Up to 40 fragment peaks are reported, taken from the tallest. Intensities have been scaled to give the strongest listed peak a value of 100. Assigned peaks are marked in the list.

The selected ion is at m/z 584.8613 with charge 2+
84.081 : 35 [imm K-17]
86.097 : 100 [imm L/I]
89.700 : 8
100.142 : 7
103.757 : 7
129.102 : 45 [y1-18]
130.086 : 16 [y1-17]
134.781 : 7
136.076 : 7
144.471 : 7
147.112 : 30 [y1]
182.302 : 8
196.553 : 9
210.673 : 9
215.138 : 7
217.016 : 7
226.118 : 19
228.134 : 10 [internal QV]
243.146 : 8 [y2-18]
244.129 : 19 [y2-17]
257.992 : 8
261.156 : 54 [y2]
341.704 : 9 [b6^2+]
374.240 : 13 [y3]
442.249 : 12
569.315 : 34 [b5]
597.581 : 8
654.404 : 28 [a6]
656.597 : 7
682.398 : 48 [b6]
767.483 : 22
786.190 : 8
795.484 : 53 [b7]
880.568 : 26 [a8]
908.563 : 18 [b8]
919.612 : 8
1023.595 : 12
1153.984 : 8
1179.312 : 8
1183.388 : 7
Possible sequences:
  RAQVNILINK, probability 99%
Modifications: none; Monoisotopic mass: 1167.7088 Da; Error: -0.6 ppm; Explained intensity: 72%; Bonds covered: 5 of 9; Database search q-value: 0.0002; Organism: Sparus aurata; Order not shown by the fragments: R1-N5

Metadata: Material from Sparus aurata was analysed. Sample conditions: material: liver; trial: net handling; time: 45 days. Peptides were generated by digestion with trypsin. These spectra were measured on Q Exactive.